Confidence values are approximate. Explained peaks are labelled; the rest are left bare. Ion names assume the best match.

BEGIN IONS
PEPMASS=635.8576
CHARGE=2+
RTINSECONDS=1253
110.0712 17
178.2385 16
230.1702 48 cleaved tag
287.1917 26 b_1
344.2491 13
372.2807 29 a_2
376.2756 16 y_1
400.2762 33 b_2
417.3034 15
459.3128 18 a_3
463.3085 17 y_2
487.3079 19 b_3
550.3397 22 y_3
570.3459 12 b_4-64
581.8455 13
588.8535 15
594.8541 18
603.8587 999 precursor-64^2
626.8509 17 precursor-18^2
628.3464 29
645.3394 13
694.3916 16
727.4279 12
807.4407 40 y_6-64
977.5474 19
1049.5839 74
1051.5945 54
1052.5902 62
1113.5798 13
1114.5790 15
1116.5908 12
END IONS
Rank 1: [TMT6plex]-GISM[Oxidation]SSSK[TMT6plex] (very likely)
Modified residues: a TMT 6/10/11-plex tag on the N-terminus, oxidation on M4 and a TMT 6/10/11-plex tag on K8; Precursor mass error: +0.2 ppm; Explained intensity: 75%; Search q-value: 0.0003; Source protein: Talin 1 (TLN1, A0ABI7X3Y4); Protein positions: 1324-1331; Species: Felis catus

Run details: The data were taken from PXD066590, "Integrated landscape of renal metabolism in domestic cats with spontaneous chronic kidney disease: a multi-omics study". The sample was taken from Felis catus. Recorded for this sample: material: kidney medulla. Proteins were cut into peptides with trypsin. Tandem mass spectra were obtained on Orbitrap Fusion Lumos.